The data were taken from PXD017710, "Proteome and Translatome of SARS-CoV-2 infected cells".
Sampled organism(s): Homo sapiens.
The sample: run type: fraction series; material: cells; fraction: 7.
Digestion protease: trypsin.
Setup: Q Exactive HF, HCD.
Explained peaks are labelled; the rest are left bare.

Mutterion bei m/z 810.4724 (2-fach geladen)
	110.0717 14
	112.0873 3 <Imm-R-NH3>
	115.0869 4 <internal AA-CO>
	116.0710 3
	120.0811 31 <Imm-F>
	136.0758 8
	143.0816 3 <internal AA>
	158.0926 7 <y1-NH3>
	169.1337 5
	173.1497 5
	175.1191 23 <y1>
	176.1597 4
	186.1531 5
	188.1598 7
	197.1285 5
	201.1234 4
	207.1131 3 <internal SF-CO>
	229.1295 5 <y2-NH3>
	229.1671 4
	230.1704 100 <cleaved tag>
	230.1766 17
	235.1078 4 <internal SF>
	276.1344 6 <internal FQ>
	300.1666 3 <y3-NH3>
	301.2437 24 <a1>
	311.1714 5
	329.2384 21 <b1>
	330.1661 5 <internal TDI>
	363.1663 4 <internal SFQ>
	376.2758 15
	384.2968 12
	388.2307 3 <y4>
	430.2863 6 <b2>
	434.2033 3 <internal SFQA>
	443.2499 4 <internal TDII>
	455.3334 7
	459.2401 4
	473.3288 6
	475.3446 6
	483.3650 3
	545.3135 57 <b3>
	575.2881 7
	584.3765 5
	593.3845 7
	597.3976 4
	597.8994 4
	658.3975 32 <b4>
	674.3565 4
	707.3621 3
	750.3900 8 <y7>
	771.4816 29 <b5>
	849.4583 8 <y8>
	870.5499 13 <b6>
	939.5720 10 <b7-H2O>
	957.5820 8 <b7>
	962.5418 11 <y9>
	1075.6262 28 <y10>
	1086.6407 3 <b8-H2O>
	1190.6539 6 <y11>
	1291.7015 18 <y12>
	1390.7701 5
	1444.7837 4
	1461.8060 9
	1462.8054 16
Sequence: (tmt)-VTDIIVSFQAAAR
Assignment confidence: firm
Chemical formula: C70[13C]4H123N18[15N]O21
Matched intensity: 71%
Backbone bonds with an ion: 9 of 12
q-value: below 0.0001
Organism: Homo sapiens
Neutral mass: 1618.930 Da
Stretches of unproven order: F8-Q9